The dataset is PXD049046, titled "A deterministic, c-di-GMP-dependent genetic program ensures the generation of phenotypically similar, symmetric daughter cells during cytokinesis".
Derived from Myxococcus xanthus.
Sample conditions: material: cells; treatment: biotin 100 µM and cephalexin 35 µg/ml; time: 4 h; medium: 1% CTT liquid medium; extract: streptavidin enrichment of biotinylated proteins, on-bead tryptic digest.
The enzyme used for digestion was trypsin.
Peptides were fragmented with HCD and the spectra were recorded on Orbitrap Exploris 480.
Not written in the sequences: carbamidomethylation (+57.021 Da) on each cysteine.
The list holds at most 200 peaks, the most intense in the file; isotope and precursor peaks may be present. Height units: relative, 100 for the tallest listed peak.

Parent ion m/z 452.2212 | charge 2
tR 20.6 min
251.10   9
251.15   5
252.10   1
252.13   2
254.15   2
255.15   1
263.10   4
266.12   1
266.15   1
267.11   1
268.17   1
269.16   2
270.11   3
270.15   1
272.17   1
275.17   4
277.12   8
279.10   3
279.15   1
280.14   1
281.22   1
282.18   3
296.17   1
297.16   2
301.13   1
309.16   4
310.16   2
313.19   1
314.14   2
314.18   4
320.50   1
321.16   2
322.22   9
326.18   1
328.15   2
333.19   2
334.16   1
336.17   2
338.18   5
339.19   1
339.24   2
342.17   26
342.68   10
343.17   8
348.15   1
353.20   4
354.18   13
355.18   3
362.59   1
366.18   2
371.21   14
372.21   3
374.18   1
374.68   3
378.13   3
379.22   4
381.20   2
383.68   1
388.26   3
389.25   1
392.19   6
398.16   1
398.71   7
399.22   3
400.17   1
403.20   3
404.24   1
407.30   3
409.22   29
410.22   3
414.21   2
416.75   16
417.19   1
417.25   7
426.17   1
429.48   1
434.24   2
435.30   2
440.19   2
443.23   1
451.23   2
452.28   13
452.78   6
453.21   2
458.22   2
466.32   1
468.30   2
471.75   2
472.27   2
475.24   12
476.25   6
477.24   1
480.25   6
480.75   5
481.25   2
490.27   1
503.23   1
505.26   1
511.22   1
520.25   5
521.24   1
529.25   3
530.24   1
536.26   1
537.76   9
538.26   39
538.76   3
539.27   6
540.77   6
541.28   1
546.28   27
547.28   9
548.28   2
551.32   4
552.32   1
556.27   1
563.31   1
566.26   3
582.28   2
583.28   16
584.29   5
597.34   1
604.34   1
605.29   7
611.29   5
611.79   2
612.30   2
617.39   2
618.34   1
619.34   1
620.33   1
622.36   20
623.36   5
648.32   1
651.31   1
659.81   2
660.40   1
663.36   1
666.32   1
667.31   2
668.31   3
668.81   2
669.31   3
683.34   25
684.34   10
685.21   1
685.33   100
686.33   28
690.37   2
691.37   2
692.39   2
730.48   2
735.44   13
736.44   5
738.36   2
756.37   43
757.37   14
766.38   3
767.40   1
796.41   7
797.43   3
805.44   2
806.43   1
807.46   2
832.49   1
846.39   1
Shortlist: {"FAFEYAR": "85%", "FAFEAYR": "10%"}
The peaks leave doubt about the order of one residue pair.
PTMs: none
Molecular formula: C44H58N10O11
Error: -0.9 ppm
Intensity explained: 35%
Cleavages seen: 4 of 6
From protein: Isocitrate dehydrogenase, NAD-dependent (MXAN_6337, Q1CYR1)
Taxon: Myxococcus xanthus
Order not fixed by the main ion series: Y5-R7
Annotation (first sequence): 409.22 (y3); 538.26 (y4); 685.33 (y5); 343.17 (y5++); 756.37 (y6); 366.18 (b3); 392.19 (y3-NH3); 520.25 (y4-H2O); 521.24 (y4-NH3); 668.31 (y5-NH3); 738.36 (y6-H2O); 338.18 (a3); 348.15 (int(AFE)); 339.19 (a3 isotope); 410.22 (y3 isotope); 539.27 (y4 isotope); 686.33 (y5 isotope); 757.37 (y6 isotope)
Looks chimeric with: KGQGPDFDYLHAHYR/4 at m/z 451.72, with 314.18 (b3); 371.21 (b4); 475.24 (y3); 546.28 (y4); 583.28 (b6); 683.34 (y5)